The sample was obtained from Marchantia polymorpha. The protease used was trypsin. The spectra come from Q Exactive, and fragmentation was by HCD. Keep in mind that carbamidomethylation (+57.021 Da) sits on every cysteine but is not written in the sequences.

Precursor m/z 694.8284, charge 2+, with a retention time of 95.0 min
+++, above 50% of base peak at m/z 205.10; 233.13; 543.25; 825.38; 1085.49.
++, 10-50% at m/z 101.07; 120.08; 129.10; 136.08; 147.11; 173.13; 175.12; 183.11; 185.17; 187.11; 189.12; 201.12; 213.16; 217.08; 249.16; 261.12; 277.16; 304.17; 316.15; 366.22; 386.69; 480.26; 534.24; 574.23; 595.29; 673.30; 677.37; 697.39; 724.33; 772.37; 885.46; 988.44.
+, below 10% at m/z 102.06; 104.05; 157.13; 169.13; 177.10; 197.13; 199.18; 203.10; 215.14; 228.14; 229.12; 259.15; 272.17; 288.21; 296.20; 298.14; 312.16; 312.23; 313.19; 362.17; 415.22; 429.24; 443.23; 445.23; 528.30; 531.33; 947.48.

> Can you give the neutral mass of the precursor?
1387.642 Da, found by subtracting 1.00728 from the m/z and multiplying the difference by 2.

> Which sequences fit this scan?
FGVPYTEDSFAR
ID confidence: almost certain, 99%

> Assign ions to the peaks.
ion	m/z
Imm-E	102.06
Imm-F	120.08
Imm-Y	136.08
internal VP-28	169.13
y1	175.12
a2	177.10
internal VP	197.13
b2	205.10
internal PY-28	233.13
internal PY	261.12
b3	304.17
internal PYT	362.17
y4	480.26
y9-18^2	534.24
y9^2	543.25
y5	595.29
y6	724.33
y7	825.38
y8	988.44
y9	1085.49

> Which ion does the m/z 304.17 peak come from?
At m/z 304.17: b3, corresponding to the first 3 residues (FGV), charge 1+.

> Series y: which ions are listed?
y1, y4, y5, y6, y7, y8 and y9.

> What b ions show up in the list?
b2 and b3.

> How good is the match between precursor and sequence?
Theory gives m/z 694.8277; the error is then +1.0 ppm.